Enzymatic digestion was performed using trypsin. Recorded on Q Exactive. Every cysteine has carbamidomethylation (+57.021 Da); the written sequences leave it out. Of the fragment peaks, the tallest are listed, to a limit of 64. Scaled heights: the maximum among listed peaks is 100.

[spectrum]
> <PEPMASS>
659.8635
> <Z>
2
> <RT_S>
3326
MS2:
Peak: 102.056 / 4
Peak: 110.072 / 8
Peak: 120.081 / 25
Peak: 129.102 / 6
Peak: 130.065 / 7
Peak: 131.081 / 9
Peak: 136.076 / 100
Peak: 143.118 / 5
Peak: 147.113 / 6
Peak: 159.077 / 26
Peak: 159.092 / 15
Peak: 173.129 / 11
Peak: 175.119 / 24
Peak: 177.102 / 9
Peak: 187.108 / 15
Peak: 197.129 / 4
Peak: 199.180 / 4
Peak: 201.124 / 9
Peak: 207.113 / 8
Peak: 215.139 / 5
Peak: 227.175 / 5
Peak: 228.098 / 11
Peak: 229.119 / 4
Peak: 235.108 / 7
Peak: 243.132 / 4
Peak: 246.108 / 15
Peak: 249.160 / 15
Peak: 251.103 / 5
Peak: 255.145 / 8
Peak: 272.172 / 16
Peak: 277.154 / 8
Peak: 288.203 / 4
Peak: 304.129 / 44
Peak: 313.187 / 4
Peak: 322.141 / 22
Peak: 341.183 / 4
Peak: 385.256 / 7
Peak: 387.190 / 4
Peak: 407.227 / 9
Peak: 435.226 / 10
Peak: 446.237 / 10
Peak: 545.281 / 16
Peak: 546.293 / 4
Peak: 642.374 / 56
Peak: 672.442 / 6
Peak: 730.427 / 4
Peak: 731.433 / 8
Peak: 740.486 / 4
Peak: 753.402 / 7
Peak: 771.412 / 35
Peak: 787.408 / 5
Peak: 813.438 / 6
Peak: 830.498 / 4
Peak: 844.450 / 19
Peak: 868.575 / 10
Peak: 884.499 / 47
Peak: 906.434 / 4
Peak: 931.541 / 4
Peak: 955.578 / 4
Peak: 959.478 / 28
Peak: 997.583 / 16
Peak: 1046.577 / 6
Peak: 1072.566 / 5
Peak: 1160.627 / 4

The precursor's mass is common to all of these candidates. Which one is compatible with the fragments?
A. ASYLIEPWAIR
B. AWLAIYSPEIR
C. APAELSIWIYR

Pick A, ASYLIEPWAIR.

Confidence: 0.99
Interpreted peaks: 136.076 imm Y; 642.374 y5; 884.499 y7; 304.129 b3-H2O; 771.412 y6; 159.077 b2; 175.119 y1; 322.141 b3; 997.583 y8; 159.092 imm W; 249.160 int. YL-CO; 435.226 b4; 407.227 a4; 131.081 a2; 277.154 int. YL; 753.402 y6-H2O; 227.175 int. LI; 251.103 int. SY; 215.139 int. IE-CO; 243.132 int. IE; 199.180 int. LI-CO; 288.203 y2; 102.056 imm E